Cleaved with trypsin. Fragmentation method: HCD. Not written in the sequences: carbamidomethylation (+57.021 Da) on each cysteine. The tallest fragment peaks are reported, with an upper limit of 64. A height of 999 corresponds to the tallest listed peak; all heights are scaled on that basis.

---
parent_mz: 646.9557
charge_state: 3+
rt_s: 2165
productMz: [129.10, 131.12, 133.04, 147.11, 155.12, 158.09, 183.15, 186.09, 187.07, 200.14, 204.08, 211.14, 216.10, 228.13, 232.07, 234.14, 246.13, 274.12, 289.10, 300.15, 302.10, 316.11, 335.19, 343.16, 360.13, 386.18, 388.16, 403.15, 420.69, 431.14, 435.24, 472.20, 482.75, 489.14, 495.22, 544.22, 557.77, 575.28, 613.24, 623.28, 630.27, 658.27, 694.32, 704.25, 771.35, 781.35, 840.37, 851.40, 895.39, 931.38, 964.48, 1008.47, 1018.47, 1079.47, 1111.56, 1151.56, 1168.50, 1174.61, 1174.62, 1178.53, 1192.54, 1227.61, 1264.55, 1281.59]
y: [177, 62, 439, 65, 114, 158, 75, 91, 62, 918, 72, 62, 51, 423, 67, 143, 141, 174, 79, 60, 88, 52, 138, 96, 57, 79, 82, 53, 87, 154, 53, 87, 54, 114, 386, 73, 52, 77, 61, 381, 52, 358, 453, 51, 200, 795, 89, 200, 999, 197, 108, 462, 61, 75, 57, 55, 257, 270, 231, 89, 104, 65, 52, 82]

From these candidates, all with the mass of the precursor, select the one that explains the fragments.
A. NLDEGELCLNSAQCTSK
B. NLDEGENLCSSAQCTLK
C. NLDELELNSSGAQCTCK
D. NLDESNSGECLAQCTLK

A: NLDEGELCLNSAQCTSK. Matched b and y fragment ions: 17 for A, 6 for B, 4 for C and 4 for D.

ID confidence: 0.99
Annotated peaks:
- y1, 147.11
- y2, 234.14
- y3, 335.19
- y4, 495.22
- y5, 623.28
- y6, 694.32
- y7, 781.35
- y8, 895.39
- y9, 1008.47
- y10, 1168.50
- y11, 1281.59
- b2, 228.13
- b3, 343.16
- b4, 472.20
- b6, 658.27
- b7, 771.35
- b8, 931.38
- y1-H2O, 129.10
- a2, 200.14
- a6, 630.27
- internal-EG, 187.07
- internal-LC-CO, 246.13
- internal-LC, 274.12
- internal-QC, 289.10
- internal-GEL, 300.15
- internal-DEG, 302.10
- internal-EGE, 316.11
- internal-AQC, 360.13
- internal-CLN, 388.16
- internal-DEGE, 431.14
- imm C(cam), 133.04